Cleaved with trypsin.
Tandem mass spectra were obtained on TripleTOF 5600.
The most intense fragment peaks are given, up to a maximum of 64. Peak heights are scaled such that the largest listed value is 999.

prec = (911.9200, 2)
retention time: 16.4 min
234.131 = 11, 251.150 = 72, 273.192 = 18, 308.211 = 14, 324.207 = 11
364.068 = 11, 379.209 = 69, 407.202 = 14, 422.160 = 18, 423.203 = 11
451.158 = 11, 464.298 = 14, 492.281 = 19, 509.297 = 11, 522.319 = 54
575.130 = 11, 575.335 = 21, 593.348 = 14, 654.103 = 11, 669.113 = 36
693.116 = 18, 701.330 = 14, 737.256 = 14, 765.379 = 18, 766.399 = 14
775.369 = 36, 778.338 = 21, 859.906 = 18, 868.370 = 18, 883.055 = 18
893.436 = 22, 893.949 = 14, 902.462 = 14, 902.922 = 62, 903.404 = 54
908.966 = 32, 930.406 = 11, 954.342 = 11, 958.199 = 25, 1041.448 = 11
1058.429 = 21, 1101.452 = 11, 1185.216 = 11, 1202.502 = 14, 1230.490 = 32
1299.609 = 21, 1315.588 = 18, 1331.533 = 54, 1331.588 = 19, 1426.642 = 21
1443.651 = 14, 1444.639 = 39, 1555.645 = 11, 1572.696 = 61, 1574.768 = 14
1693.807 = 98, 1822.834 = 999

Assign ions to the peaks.
251.15 = b2; 379.21 = b3; 522.32 = y4; 575.34 = b5-H2O; 593.35 = b5; 765.38 = b7; 778.34 = y11-NH3++; 893.44 = b8; 902.92 = precursor-H2O++; 903.40 = precursor-NH3++; 930.41 = y5; 1230.49 = y8; 1331.53 = y9; 1426.64 = y10-H2O; 1444.64 = y10; 1555.65 = y11-NH3; 1572.70 = y11; 1822.83 = precursor

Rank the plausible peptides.
LHQITGDQC(+305.07)PHLR - good, 90%

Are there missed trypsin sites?
Missed cleavages: none.